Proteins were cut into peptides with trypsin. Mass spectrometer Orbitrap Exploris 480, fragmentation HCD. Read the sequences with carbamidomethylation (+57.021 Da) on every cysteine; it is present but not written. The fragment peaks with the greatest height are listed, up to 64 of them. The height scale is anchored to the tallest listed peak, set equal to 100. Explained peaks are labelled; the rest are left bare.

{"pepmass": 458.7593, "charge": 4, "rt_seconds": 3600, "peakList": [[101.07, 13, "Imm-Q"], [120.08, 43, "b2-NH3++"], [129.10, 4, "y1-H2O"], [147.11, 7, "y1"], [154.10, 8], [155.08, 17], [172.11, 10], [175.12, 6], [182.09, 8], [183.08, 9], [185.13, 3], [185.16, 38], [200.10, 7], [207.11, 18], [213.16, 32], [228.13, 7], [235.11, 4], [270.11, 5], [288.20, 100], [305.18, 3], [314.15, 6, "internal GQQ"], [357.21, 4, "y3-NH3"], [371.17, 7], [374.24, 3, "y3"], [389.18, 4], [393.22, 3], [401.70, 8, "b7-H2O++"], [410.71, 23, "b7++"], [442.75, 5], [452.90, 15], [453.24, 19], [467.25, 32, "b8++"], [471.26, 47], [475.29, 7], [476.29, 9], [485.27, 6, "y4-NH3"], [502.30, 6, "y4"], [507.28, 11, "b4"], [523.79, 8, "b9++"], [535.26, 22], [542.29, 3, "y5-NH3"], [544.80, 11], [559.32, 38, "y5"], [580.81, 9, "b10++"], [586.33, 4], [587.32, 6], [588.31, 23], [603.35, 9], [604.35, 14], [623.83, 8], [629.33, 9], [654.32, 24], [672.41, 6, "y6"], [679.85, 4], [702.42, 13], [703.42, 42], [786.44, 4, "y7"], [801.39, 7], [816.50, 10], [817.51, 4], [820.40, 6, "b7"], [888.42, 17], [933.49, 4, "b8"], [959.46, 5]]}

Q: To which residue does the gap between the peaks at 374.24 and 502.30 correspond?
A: The difference is 128.06, which corresponds to glutamine (Q), residue mass 128.06.

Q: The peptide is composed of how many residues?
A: It contains 16 residues.

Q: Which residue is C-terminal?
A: Lysine, written K.

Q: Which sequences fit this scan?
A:
1. RVNHPSEILNIGQQVK (0.99)
Another precursor seems to contribute: VLVQGLTGK [z=2] - b2 213.16, y3 305.18, y5 475.29, y6 603.35, y7 702.42